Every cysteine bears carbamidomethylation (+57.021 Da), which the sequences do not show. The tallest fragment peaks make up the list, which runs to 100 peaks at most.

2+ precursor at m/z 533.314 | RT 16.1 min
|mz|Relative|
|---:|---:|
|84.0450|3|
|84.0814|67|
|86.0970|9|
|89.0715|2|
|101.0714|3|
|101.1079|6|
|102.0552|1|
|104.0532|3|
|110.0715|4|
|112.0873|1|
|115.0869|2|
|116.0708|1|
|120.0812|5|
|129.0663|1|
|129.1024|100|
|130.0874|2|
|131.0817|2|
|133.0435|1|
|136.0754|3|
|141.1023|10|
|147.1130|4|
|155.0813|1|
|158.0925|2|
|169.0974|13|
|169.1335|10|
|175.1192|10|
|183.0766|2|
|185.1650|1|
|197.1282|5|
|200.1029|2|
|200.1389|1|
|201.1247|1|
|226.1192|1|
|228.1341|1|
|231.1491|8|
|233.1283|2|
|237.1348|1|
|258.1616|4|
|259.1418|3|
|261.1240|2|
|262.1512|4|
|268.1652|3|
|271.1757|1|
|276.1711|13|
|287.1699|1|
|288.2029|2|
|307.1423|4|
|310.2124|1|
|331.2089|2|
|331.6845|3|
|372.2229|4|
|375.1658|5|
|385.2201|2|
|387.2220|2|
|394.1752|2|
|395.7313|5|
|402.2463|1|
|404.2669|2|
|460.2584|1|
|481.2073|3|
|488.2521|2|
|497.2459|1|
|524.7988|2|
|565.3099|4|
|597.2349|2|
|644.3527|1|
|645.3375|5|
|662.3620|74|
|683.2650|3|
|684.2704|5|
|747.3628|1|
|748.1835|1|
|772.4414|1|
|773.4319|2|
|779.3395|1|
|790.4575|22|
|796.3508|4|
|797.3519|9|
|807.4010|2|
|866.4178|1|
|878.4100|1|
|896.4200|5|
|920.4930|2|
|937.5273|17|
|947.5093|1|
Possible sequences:
1. KFKPYNLR	secure, 99%
Elemental formula: C51H80N14O11
Calculated mass: 1064.6131 Da
Share of listed intensity explained: 52%
Backbone bonds with an ion: 7 of 7
Order not shown by the fragments: none
Identified fragments:
y1	175.12
y2	288.20
y3	402.25
y4	565.31
y5	662.36
y5(2+)	331.68
y6	790.46
y6(2+)	395.73
y7	937.53
b2	276.17
b3	404.27
y1-NH3	158.09
y2-NH3	271.18
y3-NH3	385.22
y5-NH3	645.34
y6-NH3	773.43
y6-NH3(2+)	387.22
y7-NH3	920.49
b2-H2O	258.16
b2-NH3	259.14
a1	101.11
precursor-NH3(2+)	524.80
internal-PYN	375.17
internal-PYNL	488.25
imm(K-NH3)	84.08
imm(L/I)	86.10
imm(R-NH3)	112.09
imm(F)	120.08
imm(Y)	136.08

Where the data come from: The sample analysed here came from Plasmodium falciparum D10. Sample conditions: strain: D10; material: asexual erythrocytic stage parasites (saponin-isolated); genotype: expressing HA-tagged PfNEDD8; treatment: anti-HA immunoprecipitation; medium: RPMI1640-albumax in human erythrocytes; time: asynchronous culture; extract: anti-HA immunoprecipitate, in-gel trypsin digest. Cleaved with trypsin. Fragment spectra were generated by HCD and measured on Q Exactive HF.